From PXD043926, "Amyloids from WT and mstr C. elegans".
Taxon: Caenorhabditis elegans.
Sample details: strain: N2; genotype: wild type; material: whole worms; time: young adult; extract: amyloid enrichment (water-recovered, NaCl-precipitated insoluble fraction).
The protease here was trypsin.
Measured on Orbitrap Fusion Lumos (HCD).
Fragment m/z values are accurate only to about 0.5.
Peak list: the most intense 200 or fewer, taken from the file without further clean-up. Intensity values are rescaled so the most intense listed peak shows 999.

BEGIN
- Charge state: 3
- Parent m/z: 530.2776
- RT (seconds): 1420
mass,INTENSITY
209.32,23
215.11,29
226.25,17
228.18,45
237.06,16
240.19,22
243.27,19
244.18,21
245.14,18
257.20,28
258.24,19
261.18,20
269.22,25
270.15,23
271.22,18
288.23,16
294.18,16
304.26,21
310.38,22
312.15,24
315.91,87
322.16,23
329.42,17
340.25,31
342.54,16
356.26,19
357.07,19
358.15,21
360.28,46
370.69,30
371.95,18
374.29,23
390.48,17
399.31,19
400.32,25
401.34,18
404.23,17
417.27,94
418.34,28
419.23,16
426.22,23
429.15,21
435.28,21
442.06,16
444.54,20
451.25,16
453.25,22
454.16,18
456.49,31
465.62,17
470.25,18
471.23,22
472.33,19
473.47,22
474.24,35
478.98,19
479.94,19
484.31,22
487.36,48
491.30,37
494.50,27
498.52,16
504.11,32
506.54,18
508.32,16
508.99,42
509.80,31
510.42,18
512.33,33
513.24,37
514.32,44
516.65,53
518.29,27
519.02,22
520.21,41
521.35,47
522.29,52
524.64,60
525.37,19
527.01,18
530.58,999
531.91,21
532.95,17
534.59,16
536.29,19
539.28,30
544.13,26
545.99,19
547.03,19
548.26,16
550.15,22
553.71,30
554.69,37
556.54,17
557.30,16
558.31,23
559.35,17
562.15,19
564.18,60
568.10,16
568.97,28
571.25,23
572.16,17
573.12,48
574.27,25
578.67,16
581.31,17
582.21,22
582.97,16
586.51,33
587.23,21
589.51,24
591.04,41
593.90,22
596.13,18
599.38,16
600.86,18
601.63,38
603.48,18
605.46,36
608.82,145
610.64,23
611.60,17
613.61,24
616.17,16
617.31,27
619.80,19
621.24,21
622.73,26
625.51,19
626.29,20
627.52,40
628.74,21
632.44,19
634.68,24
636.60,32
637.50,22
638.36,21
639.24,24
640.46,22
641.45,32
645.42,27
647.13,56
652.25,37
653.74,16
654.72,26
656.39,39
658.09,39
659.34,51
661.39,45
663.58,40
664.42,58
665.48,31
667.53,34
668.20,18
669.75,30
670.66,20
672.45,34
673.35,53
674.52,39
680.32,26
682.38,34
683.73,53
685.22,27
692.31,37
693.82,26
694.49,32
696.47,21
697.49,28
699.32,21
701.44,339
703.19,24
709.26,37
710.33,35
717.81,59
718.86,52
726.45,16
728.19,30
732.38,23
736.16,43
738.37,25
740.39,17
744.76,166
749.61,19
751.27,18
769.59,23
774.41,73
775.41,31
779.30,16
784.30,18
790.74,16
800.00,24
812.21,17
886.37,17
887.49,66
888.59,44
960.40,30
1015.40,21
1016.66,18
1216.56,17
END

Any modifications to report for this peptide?
No reportable modification.

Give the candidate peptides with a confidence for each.
TSGQAEKLDEILER - 0.99

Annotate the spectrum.
304.26	y2
417.27	y3
418.34	y3 13C
512.33	y4-H2O
521.35	b10-H2O²⁺
573.12	y9²⁺
608.82	y10²⁺
659.34	y5
672.45	y11²⁺
744.76	y13²⁺
774.41	y6
775.41	y6 13C
887.49	y7
888.59	y7 13C

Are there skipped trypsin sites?
It contains 1, located after K7.

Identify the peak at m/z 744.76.
m/z: 744.76 | Ion: y13²⁺ | Description: the last 13 residues (SGQAEKLDEILER), charge 2+

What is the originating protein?
Adenylate kinase (let-754, P34346), residues 115 to 128.